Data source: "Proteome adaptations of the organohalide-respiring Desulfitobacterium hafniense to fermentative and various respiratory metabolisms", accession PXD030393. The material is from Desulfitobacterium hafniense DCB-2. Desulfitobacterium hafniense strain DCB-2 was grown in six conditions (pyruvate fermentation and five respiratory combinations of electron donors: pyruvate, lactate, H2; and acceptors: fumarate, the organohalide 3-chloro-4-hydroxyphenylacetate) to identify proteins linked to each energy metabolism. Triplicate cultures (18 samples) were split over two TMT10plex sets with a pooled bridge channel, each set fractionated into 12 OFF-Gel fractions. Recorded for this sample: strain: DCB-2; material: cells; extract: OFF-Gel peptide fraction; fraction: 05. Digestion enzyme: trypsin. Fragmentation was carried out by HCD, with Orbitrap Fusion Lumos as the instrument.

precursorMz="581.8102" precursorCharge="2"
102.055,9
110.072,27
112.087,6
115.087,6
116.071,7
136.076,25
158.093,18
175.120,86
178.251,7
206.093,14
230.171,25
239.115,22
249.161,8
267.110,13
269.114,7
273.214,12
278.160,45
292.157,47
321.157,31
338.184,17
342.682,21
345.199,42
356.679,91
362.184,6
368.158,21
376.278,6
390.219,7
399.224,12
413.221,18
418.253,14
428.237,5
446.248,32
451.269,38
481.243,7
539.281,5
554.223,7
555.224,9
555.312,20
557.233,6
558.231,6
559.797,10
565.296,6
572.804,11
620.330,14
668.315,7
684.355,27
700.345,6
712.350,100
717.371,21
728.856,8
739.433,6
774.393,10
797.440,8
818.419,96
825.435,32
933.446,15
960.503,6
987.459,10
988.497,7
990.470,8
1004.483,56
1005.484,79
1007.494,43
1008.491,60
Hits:
  (tmt)-DTHEIYR, 95%
Modified residues: a TMT 6/10/11-plex tag on the N-terminus; Elemental formula: C48[13C]4H80N13[15N]O16; Mass error: +6.6 ppm; Backbone bonds with an ion: 5 of 6; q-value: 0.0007; Organism: Desulfitobacterium hafniense; Order not shown by the fragments: H3-E4
What each peak is: 102.055 -> E immonium, 110.072 -> H immonium, 112.087 -> R-NH3 immonium, 136.076 -> Y immonium, 158.093 -> y1-NH3, 175.120 -> y1, 230.171 -> cleaved tag, 239.115 -> int. TH, 267.110 -> int. HE, 321.157 -> y2-NH3, 338.184 -> y2, 345.199 -> b1, 356.679 -> b4^2+, 368.158 -> int. THE, 413.221 -> b5^2+, 418.253 -> a2, 428.237 -> b2-H2O, 446.248 -> b2, 451.269 -> y3, 481.243 -> int. THEI, 555.312 -> a3, 565.296 -> b3-H2O, 572.804 -> p-H2O^2+, 684.355 -> a4, 700.345 -> y5-NH3, 712.350 -> b4, 717.371 -> y5, 797.440 -> a5, 818.419 -> y6, 825.435 -> b5, 960.503 -> a6, 988.497 -> b6